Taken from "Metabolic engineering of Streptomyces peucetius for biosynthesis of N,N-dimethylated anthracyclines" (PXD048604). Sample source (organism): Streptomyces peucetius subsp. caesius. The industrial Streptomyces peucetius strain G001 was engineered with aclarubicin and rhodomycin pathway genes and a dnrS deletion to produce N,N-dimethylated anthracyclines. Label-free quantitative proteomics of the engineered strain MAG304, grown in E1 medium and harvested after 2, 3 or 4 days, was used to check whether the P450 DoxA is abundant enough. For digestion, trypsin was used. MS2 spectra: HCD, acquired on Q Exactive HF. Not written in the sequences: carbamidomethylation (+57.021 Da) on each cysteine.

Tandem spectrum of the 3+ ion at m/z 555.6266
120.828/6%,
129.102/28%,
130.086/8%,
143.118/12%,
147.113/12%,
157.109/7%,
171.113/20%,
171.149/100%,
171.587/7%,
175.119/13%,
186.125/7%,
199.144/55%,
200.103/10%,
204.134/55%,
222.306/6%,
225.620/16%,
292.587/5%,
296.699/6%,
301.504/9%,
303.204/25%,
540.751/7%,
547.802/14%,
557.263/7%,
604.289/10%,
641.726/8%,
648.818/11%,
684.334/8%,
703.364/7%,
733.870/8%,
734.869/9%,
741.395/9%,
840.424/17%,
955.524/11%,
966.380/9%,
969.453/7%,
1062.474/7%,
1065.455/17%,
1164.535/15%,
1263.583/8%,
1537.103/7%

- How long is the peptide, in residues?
  16 residues.

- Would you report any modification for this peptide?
  Modifications to report: none.

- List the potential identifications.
  1. VVVAAQQEHGDEVVGK	almost certain

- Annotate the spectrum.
  y1-H2O at 129.10, y1-NH3 at 130.09, internal-VA-CO at 143.12, y1 at 147.11, internal-VA at 171.11, a2 at 171.15, y2-H2O at 186.13, b2 at 199.14, internal-AQ at 200.10, y2 at 204.13, y3 at 303.20, y10-NH3²⁺ at 540.75, y11-H2O²⁺ at 604.29, y12²⁺ at 648.82, y13²⁺ at 684.33, y7 at 703.36, y14²⁺ at 733.87, y8 at 840.42, y9 at 969.45, b12 at 1263.58